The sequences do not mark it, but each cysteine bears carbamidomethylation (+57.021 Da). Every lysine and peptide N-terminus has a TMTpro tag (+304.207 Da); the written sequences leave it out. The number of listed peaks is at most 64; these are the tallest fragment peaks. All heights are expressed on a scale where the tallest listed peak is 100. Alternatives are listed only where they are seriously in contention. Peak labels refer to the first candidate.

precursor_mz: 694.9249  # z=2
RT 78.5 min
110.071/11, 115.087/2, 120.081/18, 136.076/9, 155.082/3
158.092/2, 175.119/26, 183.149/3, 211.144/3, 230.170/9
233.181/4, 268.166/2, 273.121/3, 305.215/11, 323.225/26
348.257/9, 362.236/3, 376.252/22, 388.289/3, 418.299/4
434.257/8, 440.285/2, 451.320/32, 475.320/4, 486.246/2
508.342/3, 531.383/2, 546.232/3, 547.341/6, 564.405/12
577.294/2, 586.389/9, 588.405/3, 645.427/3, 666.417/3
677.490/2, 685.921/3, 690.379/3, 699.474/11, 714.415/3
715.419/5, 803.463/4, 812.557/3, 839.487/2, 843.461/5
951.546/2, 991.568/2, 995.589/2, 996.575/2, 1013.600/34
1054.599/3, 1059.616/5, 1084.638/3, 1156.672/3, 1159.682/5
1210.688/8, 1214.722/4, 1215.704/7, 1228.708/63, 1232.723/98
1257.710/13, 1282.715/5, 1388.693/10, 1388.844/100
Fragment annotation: y1+ +R at 175.12 | y5+ at 577.29 | y6+ +L at 690.38 | y7+ +L at 803.46 | y9+ +PI at 1013.60 | b1+ +A at 376.25 | b3+ +PI at 586.39 | b4+ +L at 699.47 | b5+ +L at 812.56 | b9+ at 1214.72 | y1-NH3+ at 158.09 | y2-NH3+ at 273.12 | y9-H2O+ at 995.59 | y9-NH3+ at 996.58 | a1+ at 348.26 | precursor-H2O++ at 685.92 | precursor+ at 1388.84 | whole tag at 305.22
Peptide: APILLSSLDR (0.99)
Formula: C56[13C]7H110N14[15N]2O18 | Monoisotopic mass: 1387.8360 Da | Protein match: Prostaglandin F2 receptor negative regulator (Ptgfrn, Q62786) | Residues: 742-751 | Precursor neutral mass: 1387.835 Da | Stretches of unproven order: P2-I3, S6-D9

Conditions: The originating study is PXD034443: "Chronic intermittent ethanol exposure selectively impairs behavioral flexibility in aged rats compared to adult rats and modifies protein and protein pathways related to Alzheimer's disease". The biological material was derived from Rattus norvegicus. Experimental condition: material: hippocampus; time: young adult (8 weeks old at start); tmt mix: ethanol gavage and water gavage rats; fraction: 13. Enzyme: trypsin. Instrument = Q Exactive HF.